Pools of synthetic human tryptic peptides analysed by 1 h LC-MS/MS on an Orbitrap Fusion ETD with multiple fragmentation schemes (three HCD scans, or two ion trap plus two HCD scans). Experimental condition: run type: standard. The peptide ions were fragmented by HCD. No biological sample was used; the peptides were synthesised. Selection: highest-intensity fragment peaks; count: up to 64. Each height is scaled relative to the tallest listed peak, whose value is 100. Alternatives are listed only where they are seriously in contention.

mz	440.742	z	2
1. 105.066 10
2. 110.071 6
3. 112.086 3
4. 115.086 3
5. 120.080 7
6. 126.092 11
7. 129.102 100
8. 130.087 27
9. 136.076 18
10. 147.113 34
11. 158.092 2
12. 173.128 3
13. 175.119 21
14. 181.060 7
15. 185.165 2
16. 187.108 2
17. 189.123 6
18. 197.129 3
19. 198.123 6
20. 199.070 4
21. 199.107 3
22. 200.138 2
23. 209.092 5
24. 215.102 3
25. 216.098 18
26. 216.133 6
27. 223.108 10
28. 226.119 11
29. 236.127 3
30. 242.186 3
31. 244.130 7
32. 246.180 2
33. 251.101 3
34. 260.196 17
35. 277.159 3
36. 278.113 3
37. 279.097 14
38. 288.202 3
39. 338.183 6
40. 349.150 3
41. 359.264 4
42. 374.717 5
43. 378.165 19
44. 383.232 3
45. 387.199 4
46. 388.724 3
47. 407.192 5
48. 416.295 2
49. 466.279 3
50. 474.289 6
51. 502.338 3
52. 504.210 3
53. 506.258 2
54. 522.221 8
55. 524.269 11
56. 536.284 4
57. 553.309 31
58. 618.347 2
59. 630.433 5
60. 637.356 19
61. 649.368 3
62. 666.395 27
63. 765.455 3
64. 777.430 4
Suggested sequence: DKYDVIK
Match confidence: high, 99%
Modifications: none | Theoretical neutral mass: 879.4702 Da | Bond coverage: 6 of 6
Matched peaks:
1. 105.066 10 [?]
2. 110.071 6 [?]
3. 112.086 3 [?]
4. 115.086 3 [?]
5. 120.080 7 [?]
6. 126.092 11 [?]
7. 129.102 100 [y(1)-H2O]
8. 130.087 27 [y(1)-NH3]
9. 136.076 18 [immonium Y]
10. 147.113 34 [y(1)]
11. 158.092 2 [?]
12. 173.128 3 [?]
13. 175.119 21 [?]
14. 181.060 7 [?]
15. 185.165 2 [?]
16. 187.108 2 [?]
17. 189.123 6 [?]
18. 197.129 3 [?]
19. 198.123 6 [?]
20. 199.070 4 [?]
21. 199.107 3 [?]
22. 200.138 2 [?]
23. 209.092 5 [?]
24. 215.102 3 [?]
25. 216.098 18 [?]
26. 216.133 6 [a(2)]
27. 223.108 10 [?]
28. 226.119 11 [b(2)-H2O]
29. 236.127 3 [?]
30. 242.186 3 [y(2)-H2O]
31. 244.130 7 [b(2)]
32. 246.180 2 [?]
33. 251.101 3 [?]
34. 260.196 17 [y(2)]
35. 277.159 3 [?]
36. 278.113 3 [?]
37. 279.097 14 [?]
38. 288.202 3 [?]
39. 338.183 6 [?]
40. 349.150 3 [?]
41. 359.264 4 [y(3)]
42. 374.717 5 [y(6)-NH3^2+]
43. 378.165 19 [internal YDV]
44. 383.232 3 [y(6)^2+]
45. 387.199 4 [?]
46. 388.724 3 [?]
47. 407.192 5 [b(3)]
48. 416.295 2 [?]
49. 466.279 3 [?]
50. 474.289 6 [y(4)]
51. 502.338 3 [?]
52. 504.210 3 [b(4)-H2O]
53. 506.258 2 [internal KYDV]
54. 522.221 8 [b(4)]
55. 524.269 11 [?]
56. 536.284 4 [?]
57. 553.309 31 [?]
58. 618.347 2 [?]
59. 630.433 5 [?]
60. 637.356 19 [y(5)]
61. 649.368 3 [?]
62. 666.395 27 [?]
63. 765.455 3 [y(6)]
64. 777.430 4 [?]